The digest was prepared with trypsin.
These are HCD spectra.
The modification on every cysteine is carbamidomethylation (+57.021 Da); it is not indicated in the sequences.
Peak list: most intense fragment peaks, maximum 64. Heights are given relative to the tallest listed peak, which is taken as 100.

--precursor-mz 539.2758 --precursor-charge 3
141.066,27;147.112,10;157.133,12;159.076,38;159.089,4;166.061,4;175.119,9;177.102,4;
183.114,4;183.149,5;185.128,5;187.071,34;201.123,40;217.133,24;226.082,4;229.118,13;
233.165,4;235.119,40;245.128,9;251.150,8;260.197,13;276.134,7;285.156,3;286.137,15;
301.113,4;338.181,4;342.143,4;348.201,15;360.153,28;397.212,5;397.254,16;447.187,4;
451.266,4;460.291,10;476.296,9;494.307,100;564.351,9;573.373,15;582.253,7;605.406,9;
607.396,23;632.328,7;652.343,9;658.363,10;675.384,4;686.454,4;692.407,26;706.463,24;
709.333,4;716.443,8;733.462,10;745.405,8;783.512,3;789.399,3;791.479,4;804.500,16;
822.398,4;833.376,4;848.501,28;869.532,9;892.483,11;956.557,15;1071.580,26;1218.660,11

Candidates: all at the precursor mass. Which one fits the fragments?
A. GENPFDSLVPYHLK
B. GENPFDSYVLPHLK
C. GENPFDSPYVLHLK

Option: B; peptide: GENPFDSYVLPHLK. Tally of matched b and y ions: 10 for A, 13 for B and 10 for C.

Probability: 99%
Labelled peaks: 147.112 (y1), 159.076 (a2), 187.071 (b2), 260.197 (y2), 301.113 (b3), 348.201 (int LPH), 360.153 (int PFD), 397.254 (y3), 447.187 (int PFDS), 476.296 (y4-H2O), 494.307 (y4), 607.396 (y5), 658.363 (y11++), 706.463 (y6), 869.532 (y7), 956.557 (y8), 1071.580 (y9), 1218.660 (y10)